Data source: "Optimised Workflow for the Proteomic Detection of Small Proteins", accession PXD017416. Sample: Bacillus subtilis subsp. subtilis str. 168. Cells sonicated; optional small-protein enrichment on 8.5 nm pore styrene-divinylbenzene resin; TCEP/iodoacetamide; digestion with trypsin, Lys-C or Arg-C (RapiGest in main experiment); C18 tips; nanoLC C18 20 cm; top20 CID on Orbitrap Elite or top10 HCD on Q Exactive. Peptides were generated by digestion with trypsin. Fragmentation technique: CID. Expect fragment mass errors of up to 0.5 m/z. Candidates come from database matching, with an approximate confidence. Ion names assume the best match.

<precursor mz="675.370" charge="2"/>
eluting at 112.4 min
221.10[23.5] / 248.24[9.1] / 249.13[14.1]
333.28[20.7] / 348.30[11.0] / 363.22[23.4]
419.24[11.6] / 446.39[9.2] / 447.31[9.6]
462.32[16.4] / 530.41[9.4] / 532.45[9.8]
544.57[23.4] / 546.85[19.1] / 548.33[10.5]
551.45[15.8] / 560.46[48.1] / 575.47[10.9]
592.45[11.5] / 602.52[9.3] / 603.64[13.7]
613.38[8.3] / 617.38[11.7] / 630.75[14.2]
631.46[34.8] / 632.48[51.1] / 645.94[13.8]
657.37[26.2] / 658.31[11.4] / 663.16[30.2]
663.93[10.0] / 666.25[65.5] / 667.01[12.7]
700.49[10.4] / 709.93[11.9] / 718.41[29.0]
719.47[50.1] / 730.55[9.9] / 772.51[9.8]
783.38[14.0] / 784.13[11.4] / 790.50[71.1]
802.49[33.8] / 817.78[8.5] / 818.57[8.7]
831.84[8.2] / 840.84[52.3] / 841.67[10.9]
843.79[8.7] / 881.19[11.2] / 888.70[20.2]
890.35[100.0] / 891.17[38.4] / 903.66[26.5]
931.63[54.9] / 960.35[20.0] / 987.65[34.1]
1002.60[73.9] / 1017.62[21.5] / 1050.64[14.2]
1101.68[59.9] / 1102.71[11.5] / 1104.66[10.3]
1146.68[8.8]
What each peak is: 248.24 (y2); 363.22 (y3); 462.32 (y4); 575.47 (y5); 632.48 (y6); 719.47 (y7); 790.50 (y8); 903.66 (y9); 1050.64 (y10); 447.31 (b4); 560.46 (b5); 631.46 (b6); 718.41 (b7); 888.70 (b9); 987.65 (b10); 772.51 (y8-H2O); 613.38 (b6-H2O); 700.49 (b7-H2O); 419.24 (a4); 532.45 (a5); 666.25 (precursor-H2O++)
Best hit: GIEFLASGIVDTK (99%)
Molecular formula: C61H100N14O20 | Explained intensity: 38% | Measured neutral mass: 1348.725 Da | Order not fixed by the main ion series: G1-E3, T12-K13